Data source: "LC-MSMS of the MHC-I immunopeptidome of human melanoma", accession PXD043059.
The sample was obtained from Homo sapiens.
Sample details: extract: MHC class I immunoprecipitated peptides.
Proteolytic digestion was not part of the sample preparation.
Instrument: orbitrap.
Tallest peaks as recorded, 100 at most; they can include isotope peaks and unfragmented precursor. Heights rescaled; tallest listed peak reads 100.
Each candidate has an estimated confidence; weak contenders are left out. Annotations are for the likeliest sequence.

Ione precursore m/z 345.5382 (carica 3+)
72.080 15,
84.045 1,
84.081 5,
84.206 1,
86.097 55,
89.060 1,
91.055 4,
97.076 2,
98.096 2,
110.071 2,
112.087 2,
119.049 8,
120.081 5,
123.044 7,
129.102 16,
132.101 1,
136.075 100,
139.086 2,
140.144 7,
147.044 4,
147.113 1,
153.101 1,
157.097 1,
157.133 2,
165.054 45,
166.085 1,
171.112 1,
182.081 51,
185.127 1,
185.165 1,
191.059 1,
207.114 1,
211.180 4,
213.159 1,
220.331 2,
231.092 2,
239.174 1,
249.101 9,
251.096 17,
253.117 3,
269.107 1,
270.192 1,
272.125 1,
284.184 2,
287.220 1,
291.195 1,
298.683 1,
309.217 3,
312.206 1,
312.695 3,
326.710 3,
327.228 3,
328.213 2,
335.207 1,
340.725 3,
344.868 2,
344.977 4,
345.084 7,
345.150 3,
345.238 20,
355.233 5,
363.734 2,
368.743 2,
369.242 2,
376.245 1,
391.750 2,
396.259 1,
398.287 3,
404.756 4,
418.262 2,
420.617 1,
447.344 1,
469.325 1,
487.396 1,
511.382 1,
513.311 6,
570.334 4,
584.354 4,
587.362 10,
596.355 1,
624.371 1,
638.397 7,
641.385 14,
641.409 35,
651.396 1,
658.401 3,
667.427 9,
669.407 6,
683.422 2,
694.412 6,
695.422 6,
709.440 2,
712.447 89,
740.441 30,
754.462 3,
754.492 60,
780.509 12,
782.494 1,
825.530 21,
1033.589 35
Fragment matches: 72.080 [immonium V] | 84.081 [immonium K-NH3] | 86.097 [immonium L/I] | 112.087 [immonium R-NH3] | 136.075 [immonium Y] | 182.081 [y1] | 253.117 [y2] | 270.192 [b2] | 272.125 [internal-DGV] | 335.207 [b6(2+)] | 391.750 [b7(2+)] | 398.287 [b3] | 418.262 [b8-H2O(2+)] | 513.311 [b4] | 570.334 [b5] | 641.409 [a6] | 651.396 [b6-H2O] | 669.407 [b6] | 754.492 [a7] | 782.494 [b7]
Top candidate: RLKDGVLAY
How sure: confident
Formula: C47H79N13O13
Mass error: +0.7 ppm
Explained intensity: 42%
Bond coverage: 7 of 8
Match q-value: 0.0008
Measured neutral mass: 1033.593 Da